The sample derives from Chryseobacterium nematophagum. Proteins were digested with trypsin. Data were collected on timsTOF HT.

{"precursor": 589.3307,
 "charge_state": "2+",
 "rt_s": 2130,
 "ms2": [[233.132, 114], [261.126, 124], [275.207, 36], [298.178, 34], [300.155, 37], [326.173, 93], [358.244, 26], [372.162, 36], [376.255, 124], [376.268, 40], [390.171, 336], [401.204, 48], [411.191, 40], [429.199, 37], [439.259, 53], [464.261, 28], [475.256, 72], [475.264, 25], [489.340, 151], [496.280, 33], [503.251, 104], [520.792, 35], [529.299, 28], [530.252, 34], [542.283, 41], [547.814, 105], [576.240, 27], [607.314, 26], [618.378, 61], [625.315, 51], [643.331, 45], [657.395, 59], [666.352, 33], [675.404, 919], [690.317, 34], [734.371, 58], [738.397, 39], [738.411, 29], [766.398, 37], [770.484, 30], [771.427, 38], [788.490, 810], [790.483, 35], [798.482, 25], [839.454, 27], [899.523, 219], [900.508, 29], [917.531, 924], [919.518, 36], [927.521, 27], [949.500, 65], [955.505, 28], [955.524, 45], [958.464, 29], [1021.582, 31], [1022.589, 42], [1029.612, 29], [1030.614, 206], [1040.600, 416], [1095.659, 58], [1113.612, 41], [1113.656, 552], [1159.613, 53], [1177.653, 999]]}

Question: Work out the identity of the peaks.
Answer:
233.132  a2
261.126  b2
275.207  y2
300.155  internal-EIG
326.173  b3-CH4SO
358.244  y3-H2O
372.162  b3-H2O
376.255  y3
390.171  b3
401.204  internal-GEIT
429.199  internal-EIGE
439.259  b4-CH4SO
475.256  a4
489.340  y4
496.280  b5-CH4SO
503.251  b4
618.378  y5
625.315  b6-CH4SO
657.395  y6-H2O
675.404  y6
770.484  y7-H2O
788.490  y7
839.454  b8-CH4SO
899.523  y8-H2O
900.508  y8-NH3
917.531  y8
1030.614  y9
1177.653  parent

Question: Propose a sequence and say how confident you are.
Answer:
- M(ox)IEIGEITKK [0.99]

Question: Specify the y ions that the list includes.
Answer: y2, y3, y4, y5, y6, y7, y8 and y9.

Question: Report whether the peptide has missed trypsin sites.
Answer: Number missed: 1, directly after K9.